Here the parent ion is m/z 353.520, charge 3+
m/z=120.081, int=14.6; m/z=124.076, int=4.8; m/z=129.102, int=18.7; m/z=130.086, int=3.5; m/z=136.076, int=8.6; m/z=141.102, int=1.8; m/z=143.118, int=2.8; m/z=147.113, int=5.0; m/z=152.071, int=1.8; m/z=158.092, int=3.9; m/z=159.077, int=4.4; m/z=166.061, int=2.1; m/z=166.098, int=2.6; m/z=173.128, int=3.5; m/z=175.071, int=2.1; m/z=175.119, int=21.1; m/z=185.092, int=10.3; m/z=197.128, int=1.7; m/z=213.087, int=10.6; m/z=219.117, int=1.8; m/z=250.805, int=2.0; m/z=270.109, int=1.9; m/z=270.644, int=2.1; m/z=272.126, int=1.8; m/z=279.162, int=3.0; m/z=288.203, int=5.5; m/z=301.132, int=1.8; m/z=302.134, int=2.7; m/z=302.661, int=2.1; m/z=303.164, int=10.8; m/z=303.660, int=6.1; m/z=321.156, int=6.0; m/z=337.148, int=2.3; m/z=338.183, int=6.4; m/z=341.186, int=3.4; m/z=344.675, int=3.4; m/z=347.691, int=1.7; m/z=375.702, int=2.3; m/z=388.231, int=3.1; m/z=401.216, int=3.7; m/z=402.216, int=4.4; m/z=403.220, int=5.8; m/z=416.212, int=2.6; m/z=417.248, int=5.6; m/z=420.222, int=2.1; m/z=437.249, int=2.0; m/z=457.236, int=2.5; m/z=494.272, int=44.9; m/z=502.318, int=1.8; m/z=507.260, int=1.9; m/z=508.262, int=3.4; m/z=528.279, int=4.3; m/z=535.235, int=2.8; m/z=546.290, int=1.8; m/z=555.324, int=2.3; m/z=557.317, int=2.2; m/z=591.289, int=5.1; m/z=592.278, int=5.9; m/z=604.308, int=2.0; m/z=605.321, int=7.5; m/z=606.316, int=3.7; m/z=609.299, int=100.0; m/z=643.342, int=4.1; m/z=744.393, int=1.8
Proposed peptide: DAKTPEEIR
Confidence: highly likely, 90%
Mods: none
Chemical formula: C44H75N13O17
Calculated monoisotopic mass: 1057.5404 Da
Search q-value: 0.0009
Taxon: Dicentrarchus labrax
Order not shown by the fragments: D1-K3
Peak annotations: y1-NH3 = 158.092, a2 = 159.077, y1 = 175.119, y2 = 288.203, b4 = 416.212, y3 = 417.248, y4-H2O = 528.279, y4 = 546.290, y5 = 643.342, y6 = 744.393

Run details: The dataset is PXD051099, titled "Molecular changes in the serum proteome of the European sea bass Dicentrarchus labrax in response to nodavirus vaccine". Sampled organism(s): Dicentrarchus labrax. Sample conditions: material: blood serum. Proteins were cut into peptides with trypsin. Recorded on Orbitrap Exploris 480.